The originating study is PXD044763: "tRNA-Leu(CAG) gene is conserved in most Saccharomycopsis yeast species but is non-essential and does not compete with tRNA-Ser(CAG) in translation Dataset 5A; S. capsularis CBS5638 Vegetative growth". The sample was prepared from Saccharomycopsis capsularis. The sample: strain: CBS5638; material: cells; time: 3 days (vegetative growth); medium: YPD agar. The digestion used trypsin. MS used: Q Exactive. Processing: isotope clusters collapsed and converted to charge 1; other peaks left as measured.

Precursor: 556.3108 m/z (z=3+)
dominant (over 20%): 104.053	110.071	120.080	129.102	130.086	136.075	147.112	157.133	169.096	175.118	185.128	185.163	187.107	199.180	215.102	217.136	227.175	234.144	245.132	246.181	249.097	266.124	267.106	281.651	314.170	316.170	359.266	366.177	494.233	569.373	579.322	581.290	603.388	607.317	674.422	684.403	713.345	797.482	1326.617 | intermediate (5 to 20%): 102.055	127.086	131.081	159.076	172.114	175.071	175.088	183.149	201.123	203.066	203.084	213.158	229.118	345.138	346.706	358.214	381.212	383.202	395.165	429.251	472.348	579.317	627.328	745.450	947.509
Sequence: VEHQLIDSAAMILVK, confident
Modified residues: none
Molecular formula: C74H127N19O22S
Monoisotopic mass: 1665.9124 Da
Error: -1.1 ppm
Matched intensity: 43%
Cleavages seen: 12 of 14
Measured neutral mass: 1665.911 Da
Peak identities:
* 102.06 = Imm-E
* 104.05 = Imm-M
* 110.07 = Imm-H
* 129.10 = y1-H2O
* 130.09 = y1-NH3
* 147.11 = y1
* 201.12 = a2
* 229.12 = b2
* 246.18 = y2
* 316.17 = internal-AMI
* 345.14 = internal-DSAA
* 358.21 = internal-MIL
* 359.27 = y3
* 366.18 = b3
* 395.17 = internal-EHQ
* 429.25 = internal-AMIL
* 472.35 = y4
* 494.23 = b4
* 579.32 = a5
* 603.39 = y5
* 607.32 = b5
* 674.42 = y6
* 745.45 = y7
* 947.51 = y9